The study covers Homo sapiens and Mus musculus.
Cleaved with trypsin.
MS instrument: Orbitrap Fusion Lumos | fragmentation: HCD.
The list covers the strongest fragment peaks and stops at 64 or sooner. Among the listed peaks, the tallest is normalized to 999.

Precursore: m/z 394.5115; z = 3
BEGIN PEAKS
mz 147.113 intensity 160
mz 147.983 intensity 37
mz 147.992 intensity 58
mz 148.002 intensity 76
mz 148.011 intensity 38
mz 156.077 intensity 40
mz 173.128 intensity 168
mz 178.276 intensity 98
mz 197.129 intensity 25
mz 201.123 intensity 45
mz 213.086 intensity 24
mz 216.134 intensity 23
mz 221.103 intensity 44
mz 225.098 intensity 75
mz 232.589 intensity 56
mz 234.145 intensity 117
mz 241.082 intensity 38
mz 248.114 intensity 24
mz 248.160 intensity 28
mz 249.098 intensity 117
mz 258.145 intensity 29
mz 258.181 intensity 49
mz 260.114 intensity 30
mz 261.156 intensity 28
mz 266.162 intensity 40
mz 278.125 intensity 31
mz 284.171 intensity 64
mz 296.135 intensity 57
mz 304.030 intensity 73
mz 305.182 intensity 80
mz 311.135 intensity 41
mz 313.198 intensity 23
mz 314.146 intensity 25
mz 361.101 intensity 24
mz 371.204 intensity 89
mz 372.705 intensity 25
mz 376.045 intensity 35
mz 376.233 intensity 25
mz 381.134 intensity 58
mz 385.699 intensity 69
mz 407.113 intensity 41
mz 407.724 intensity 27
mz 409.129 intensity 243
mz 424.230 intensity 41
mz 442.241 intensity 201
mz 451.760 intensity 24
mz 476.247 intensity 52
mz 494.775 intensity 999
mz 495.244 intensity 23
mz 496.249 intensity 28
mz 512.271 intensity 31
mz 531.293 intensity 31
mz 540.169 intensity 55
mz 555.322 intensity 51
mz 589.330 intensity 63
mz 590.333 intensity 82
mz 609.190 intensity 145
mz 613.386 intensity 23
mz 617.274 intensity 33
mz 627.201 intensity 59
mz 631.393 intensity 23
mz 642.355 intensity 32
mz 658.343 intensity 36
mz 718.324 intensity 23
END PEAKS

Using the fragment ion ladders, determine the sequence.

Precursor m/z 394.5115, charge 3+, neutral mass 1180.513 Da.

y ions read from the C-terminal end; the starting point is water plus a proton (19.018):
y1 147.113: +128.095 = K
y2 284.171: +137.058 = H
y3 371.204: +87.033 = S
y4 442.241: +71.037 = A
y5 555.322: +113.081 = L/I
y6 642.355: +87.033 = S
What is left from the last y ion to MH+: 539.16 = an unassigned stretch

b-ion ladder, read starting at the N-terminus, from a single proton (1.007):
b2 249.098: +248.091 = tentatively M(+15.99) + T, order unknown
b3 409.129: +160.031 = C(+57.02)
b4 540.169: +131.040 = M
b5 627.201: +87.032 = S

These singly charged ions give only part of the sequence: (248.091 Da)C[Carbamidomethyl]MSLASHK. L stands for leucine or isoleucine, which have the same mass.

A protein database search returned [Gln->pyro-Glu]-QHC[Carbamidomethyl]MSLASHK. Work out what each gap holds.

Gap 248.091 -> [Gln->pyro-Glu]-QH (248.091)
Total: 1180.512 Da calculated, 1180.513 Da from the precursor.

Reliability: 99%
Peak assignments: 147.113 y1, 284.171 y2, 371.204 y3, 442.241 y4, 555.322 y5, 642.355 y6, 249.098 b2, 409.129 b3, 540.169 b4, 627.201 b5, 266.162 y2-H2O, 424.230 y4-H2O, 609.190 b5-H2O, 221.103 a2, 381.134 a3, 278.125 int. ASH-H2O, 296.135 int. ASH